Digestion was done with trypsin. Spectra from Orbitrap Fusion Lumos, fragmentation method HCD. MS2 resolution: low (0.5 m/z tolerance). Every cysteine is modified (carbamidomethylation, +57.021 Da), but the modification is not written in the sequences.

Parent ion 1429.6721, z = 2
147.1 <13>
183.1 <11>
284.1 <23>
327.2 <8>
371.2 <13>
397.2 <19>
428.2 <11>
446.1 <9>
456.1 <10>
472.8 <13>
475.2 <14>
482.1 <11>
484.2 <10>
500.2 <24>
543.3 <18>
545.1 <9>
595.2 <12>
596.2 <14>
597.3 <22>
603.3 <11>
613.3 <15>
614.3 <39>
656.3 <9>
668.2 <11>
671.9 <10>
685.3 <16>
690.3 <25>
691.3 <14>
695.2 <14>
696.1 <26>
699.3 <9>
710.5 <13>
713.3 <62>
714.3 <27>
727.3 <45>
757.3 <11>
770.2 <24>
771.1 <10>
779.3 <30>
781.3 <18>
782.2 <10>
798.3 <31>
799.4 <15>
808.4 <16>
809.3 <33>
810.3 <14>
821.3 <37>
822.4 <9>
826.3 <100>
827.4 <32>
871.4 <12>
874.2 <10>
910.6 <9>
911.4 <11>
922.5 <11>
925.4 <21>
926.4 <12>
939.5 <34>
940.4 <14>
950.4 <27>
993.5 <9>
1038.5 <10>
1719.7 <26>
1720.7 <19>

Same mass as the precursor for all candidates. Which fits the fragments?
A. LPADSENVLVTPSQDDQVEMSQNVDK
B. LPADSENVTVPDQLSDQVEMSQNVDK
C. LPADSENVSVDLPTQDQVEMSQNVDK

LPADSENVLVTPSQDDQVEMSQNVDK, labeled A. Matched b and y ions stand at 15 for A, 11 for B and 12 for C.

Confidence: 0.99
Labelled peaks:
147.1: y1
475.2: y4
603.3: y5
690.3: y6
821.3: y7
950.4: y8
1719.7: y15
397.2: b4
484.2: b5
613.3: b6
727.3: b7
826.3: b8
939.5: b9
1038.5: b10
595.2: b6-H2O
596.2: b6-NH3
808.4: b8-H2O
809.3: b8-NH3
922.5: b9-NH3
183.1: a2
456.1: a5
699.3: a7
798.3: a8
911.4: a9
691.3: y6 M+1
810.3: b8-NH3 M+1
822.4: y7 M+1
827.4: b8 M+1
940.4: b9 M+1
1720.7: y15 M+1